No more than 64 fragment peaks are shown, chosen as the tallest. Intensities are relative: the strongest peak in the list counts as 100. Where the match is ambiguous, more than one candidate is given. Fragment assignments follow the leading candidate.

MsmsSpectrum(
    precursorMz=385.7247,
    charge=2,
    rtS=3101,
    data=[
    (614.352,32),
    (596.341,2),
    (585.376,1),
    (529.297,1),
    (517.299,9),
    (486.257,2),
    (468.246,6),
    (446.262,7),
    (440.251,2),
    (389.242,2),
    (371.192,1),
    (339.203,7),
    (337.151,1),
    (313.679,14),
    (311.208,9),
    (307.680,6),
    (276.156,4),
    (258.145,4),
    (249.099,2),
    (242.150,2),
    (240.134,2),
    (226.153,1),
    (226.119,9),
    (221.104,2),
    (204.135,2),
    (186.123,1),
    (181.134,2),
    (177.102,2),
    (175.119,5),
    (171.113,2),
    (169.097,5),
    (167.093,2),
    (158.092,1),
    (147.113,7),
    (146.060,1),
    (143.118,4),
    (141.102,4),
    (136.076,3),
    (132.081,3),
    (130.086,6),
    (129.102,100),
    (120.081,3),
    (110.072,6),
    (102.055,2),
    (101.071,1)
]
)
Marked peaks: [(147.113, "y_1"), (276.156, "y_2"), (389.242, "y_3"), (446.262, "y_4"), (517.299, "y_5"), (614.352, "y_6"), (307.680, "y_6^2"), (130.086, "y_1-NH3"), (258.145, "y_2-H2O"), (596.341, "y_6-H2O"), (129.102, "a_1"), (226.153, "a_2"), (141.102, "int(PA-CO)"), (143.118, "int(GL-CO)"), (169.097, "int(PA)"), (171.113, "int(GL)"), (226.119, "int(PAG)"), (242.150, "int(AGL)"), (339.203, "int(PAGL)"), (371.192, "int(AGLE)"), (468.246, "int(PAGLE)"), (102.055, "E immonium")]
What it could be:
1. (cam)-VPAGLEK [good]
Mods: carbamidomethylation on the N-terminus; Monoisotopic mass: 769.4334 Da; Explained intensity: 77%; Neutral mass: 769.435 Da; Stretches of unproven order: none

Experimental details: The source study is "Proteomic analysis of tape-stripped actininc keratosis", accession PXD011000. The sample derives from Homo sapiens. Recorded for this sample: material: skin stratum corneum (tape strip); clinical group: actinic keratosis lesion. Cleavage enzyme: trypsin. MS2 spectra: HCD, acquired on Q Exactive.